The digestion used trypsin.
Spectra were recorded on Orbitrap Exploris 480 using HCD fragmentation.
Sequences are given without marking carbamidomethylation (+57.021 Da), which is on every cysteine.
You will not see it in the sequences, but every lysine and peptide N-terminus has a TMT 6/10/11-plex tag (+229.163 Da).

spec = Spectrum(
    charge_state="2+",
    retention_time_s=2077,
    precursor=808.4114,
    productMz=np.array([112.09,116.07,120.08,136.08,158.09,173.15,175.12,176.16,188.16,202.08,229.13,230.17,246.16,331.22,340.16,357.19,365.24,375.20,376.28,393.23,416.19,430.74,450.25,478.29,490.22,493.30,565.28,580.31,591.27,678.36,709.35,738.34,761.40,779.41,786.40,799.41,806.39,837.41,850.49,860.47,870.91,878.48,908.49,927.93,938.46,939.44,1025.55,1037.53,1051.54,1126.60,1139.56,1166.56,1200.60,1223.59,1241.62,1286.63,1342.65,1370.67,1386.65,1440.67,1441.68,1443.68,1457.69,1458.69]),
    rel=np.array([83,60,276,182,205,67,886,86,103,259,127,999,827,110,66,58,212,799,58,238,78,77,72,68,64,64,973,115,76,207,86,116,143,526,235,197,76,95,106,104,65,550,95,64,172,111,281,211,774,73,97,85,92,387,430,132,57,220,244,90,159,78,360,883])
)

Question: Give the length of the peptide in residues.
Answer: A total of 12 residues.

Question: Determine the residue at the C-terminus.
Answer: Arginine, i.e. R.

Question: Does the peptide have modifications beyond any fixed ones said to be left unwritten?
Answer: No reportable modification.

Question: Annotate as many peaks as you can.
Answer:
175.12,y1+ +R
246.16,y2+ +A
375.20,y3+ +E
490.22,y4+ +D
591.27,y5+ +T
738.34,y6+ +F
837.41,y7+ +V
938.46,y8+ +T
1051.54,y9+ +L
1166.56,y10+ +D
1223.59,y11+ +G
393.23,b1+ +Y
450.25,b2+ +G
565.28,b3+ +D
779.41,b5+ +LT
878.48,b6+ +V
1025.55,b7+ +F
1126.60,b8+ +T
1241.62,b9+ +D
1370.67,b10+ +E
158.09,y1-NH3+
229.13,y2-NH3+
357.19,y3-H2O+
761.40,b5-H2O+
860.47,b6-H2O+
365.24,a1+
850.49,a6+
799.41,prec-H2O++
112.09,Imm-R-NH3
120.08,Imm-F
136.08,Imm-Y
230.17,tag ion

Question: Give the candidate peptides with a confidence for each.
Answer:
1. YGDLTVFTDEAR (99%)

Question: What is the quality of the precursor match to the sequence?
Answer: Compared with the calculated m/z (808.4119), the error amounts to -0.6 ppm.

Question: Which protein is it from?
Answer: Ribonuclease Z (rnz, A0A1N7NJ29, Chryseobacterium gambrini), residues 276 to 287 (shared; other genes: 1).

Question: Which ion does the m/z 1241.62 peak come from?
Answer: The annotation at m/z 1241.62 is b9+, which stands for the first 9 residues (YGDLTVFTD), charge 1+.